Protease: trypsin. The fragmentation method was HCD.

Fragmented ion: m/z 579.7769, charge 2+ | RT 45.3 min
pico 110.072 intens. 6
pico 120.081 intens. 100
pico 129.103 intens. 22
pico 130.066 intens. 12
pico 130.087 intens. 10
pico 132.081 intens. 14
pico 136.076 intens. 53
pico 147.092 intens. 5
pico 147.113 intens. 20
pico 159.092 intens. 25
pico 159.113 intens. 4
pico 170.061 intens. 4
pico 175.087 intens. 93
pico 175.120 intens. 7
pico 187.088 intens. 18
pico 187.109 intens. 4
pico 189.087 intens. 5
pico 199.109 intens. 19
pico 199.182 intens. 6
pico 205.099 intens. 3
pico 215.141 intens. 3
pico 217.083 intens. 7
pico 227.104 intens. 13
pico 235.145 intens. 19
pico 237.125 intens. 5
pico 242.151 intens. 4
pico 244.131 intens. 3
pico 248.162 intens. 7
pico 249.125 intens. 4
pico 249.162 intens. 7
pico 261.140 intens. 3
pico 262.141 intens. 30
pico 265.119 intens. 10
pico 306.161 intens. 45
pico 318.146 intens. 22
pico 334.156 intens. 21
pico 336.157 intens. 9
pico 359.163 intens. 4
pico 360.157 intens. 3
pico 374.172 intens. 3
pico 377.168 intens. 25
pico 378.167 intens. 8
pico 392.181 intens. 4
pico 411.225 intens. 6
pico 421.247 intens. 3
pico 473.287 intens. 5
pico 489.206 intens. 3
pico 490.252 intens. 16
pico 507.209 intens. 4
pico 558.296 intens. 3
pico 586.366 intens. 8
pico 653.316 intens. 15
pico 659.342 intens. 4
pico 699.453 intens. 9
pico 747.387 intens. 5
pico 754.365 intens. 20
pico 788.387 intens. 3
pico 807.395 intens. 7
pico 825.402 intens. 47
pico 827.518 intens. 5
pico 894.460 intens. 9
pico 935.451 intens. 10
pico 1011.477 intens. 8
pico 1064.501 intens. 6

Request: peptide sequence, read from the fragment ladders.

The precursor has m/z 579.7769 and charge 2+, which gives a neutral mass of 1157.539 Da.

y series (read from the C-terminus; start 19.018, water plus a proton):
y1 147.113: +128.095 = K
y2 262.141: +115.028 = D
y3 377.168: +115.027 = D
y4 490.252: +113.084 = L/I
y5 653.316: +163.064 = Y
y6 754.365: +101.049 = T
y7 825.402: +71.037 = A
y8 1011.477: +186.075 = W
MH+ exceeds the last y ion by 147.07, corresponding to F

The spectrum is assigned to FWATYIDDK, calculated mass 1157.539 Da. Caveat: nothing in these steps tells L from I.

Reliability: 99%
Labelled peaks: 147.113 [y1] | 262.141 [y2] | 377.168 [y3] | 490.252 [y4] | 653.316 [y5] | 754.365 [y6] | 825.402 [y7] | 1011.477 [y8] | 334.156 [b2] | 129.103 [y1-H2O] | 130.087 [y1-NH3] | 244.131 [y2-H2O] | 807.395 [y7-H2O] | 306.161 [a2] | 237.125 [int. TY-CO] | 265.119 [int. TY] | 318.146 [int. ATY-H2O] | 336.157 [int. ATY] | 392.181 [int. YID] | 507.209 [int. YIDD] | 120.081 [imm. F] | 136.076 [imm. Y] | 159.092 [imm. W]